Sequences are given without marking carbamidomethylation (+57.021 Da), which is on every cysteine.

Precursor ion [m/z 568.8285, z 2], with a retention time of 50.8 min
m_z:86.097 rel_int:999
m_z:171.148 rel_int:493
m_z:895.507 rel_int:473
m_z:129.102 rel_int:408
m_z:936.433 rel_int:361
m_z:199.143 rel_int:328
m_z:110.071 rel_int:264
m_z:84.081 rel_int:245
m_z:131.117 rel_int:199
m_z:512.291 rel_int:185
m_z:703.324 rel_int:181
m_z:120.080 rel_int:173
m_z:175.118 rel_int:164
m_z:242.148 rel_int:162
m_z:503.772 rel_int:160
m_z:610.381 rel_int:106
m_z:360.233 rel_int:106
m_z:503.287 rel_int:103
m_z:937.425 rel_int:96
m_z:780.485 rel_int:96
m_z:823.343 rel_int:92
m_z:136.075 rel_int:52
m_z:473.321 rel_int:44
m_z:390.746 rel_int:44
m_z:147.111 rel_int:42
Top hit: IQDGLHIGRK
Certainty: near certain
Mods: none | Calculated monoisotopic mass: 1135.6462 Da | Bonds covered: 7 of 9 | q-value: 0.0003 | Organism: Pseudomonas putida | Neutral mass: 1135.642 Da
Peak identities:
m_z:86.097 rel_int:999 id:imm L/I
m_z:171.148 rel_int:493 id:none
m_z:895.507 rel_int:473 id:y8
m_z:129.102 rel_int:408 id:y1-H2O
m_z:936.433 rel_int:361 id:none
m_z:199.143 rel_int:328 id:none
m_z:110.071 rel_int:264 id:imm H
m_z:84.081 rel_int:245 id:imm K-NH3
m_z:131.117 rel_int:199 id:none
m_z:512.291 rel_int:185 id:y9 2+
m_z:703.324 rel_int:181 id:none
m_z:120.080 rel_int:173 id:none
m_z:175.118 rel_int:164 id:none
m_z:242.148 rel_int:162 id:b2
m_z:503.772 rel_int:160 id:y9-NH3 2+
m_z:610.381 rel_int:106 id:y5
m_z:360.233 rel_int:106 id:y3
m_z:503.287 rel_int:103 id:y9-H2O 2+
m_z:937.425 rel_int:96 id:none
m_z:780.485 rel_int:96 id:y7
m_z:823.343 rel_int:92 id:none
m_z:136.075 rel_int:52 id:none
m_z:473.321 rel_int:44 id:y4
m_z:390.746 rel_int:44 id:y7 2+
m_z:147.111 rel_int:42 id:y1

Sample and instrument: The sample comes from Pseudomonas putida KT2440. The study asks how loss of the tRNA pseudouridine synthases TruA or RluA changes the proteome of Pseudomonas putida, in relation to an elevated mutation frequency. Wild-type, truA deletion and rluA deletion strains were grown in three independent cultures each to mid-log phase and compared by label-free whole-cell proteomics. Conditions of this sample: strain: PaW85 (KT2440 isogenic); material: whole cells; genotype: rluA deletion; medium: M9 glucose + casamino acids; time: mid-log phase. enzyme=trypsin. Recorded on LTQ Orbitrap XL.